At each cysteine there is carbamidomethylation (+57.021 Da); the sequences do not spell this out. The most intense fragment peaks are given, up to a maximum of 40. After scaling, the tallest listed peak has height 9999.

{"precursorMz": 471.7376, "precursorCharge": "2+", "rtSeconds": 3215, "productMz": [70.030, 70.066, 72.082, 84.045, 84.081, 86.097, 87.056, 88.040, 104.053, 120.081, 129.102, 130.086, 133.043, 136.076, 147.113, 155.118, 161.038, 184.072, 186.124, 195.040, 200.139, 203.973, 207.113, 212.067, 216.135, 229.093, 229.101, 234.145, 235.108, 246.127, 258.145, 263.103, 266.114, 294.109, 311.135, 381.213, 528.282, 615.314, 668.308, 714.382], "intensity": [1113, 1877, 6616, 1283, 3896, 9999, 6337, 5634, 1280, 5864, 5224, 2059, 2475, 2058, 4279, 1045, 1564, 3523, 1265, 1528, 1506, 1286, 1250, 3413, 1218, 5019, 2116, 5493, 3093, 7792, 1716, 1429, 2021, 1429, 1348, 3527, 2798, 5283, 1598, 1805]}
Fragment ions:
72.082  imm(V)
84.081  imm(K-NH3)
87.056  a1
120.081  imm(F)
129.102  y1-H2O
130.086  y1-NH3
147.113  y1
207.113  int. SF-CO
212.067  b2-NH3
216.135  y2-H2O
229.093  b2
234.145  y2
235.108  int. SF
311.135  b3-NH3
381.213  y3
528.282  y4
615.314  y5
714.382  y6
Ranked matches: {"NNVSFFSK": "confident"}
Monoisotopic mass: 941.4607 Da; Bonds covered: 6 of 7; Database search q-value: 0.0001; Order not shown by the fragments: none

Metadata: Peptides were generated by digestion with trypsin. Spectrometer: Q Exactive.